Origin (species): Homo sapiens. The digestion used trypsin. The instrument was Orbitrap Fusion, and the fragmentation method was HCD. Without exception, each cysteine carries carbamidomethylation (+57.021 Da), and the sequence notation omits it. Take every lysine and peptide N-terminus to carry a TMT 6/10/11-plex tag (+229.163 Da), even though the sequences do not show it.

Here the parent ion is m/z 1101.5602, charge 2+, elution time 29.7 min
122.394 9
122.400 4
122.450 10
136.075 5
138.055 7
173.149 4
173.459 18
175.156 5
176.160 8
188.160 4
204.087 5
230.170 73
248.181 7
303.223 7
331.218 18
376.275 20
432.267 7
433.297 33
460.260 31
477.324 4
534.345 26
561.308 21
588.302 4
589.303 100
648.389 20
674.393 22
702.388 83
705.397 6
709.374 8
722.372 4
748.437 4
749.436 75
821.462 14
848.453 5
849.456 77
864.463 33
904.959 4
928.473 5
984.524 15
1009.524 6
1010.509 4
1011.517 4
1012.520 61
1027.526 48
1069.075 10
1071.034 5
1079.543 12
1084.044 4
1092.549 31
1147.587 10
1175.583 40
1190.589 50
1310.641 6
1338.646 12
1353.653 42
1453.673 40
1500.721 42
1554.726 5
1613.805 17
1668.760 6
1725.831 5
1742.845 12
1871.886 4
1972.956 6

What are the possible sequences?
TEEIFYYYDTNTGK
P(correct): 99%

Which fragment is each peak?
136.075 imm. Y, 230.170 cleaved tag, 303.223 a1, 331.218 b1, 376.275 y1, 432.267 a2, 433.297 y2, 460.260 b2, 534.345 y3, 561.308 a3, 589.303 b3, 648.389 y4, 674.393 a4, 702.388 b4, 749.436 y5, 821.462 a5, 849.456 b5, 864.463 y6, 984.524 a6, 1009.524 y7-H2O, 1010.509 y7-NH3, 1011.517 y7-NH3 M+1, 1012.520 b6, 1027.526 y7, 1092.549 precursor-H2O^2+, 1147.587 a7, 1175.583 b7, 1190.589 y8, 1338.646 b8, 1353.653 y9, 1453.673 b9, 1500.721 y10, 1554.726 b10, 1613.805 y11, 1668.760 b11, 1725.831 y12-NH3, 1742.845 y12, 1871.886 y13